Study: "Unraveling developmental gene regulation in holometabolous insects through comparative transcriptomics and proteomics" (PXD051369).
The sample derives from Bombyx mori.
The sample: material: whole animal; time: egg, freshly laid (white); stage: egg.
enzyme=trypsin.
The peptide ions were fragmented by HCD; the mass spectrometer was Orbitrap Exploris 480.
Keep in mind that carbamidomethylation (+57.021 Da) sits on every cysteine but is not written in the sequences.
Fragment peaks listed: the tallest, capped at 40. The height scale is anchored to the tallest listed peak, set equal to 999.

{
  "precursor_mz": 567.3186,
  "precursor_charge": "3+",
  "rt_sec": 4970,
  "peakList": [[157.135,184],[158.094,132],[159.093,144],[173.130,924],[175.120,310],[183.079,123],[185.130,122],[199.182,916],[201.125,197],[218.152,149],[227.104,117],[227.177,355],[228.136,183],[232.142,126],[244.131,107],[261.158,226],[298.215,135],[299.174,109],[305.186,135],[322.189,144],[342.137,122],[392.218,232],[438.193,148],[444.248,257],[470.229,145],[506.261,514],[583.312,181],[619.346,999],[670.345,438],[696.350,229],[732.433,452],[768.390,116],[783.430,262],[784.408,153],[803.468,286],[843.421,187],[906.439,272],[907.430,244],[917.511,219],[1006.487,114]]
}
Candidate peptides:
* SIKDPELNALLNSSAK (high, 90%)
Modified residues: none; Calculated mass: 1698.9152 Da; Cleavages seen: 11 of 15; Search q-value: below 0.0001; Order taken from the database: S1-I2, K3-D4, P5-E6, A15-K16
What each peak is:
mz,ion
157.135,int. AL-28
173.130,a2
185.130,int. AL
199.182,int. LL-28
201.125,b2
218.152,y2
227.104,int. PE
227.177,int. LL
228.136,int. LN
244.131,int. KD
298.215,int. ALL
299.174,int. LNA
305.186,y3
392.218,y4
444.248,b4
470.229,int. KDPE
506.261,y5
619.346,y6
670.345,b6
732.433,y7
783.430,b7
803.468,y8
917.511,y9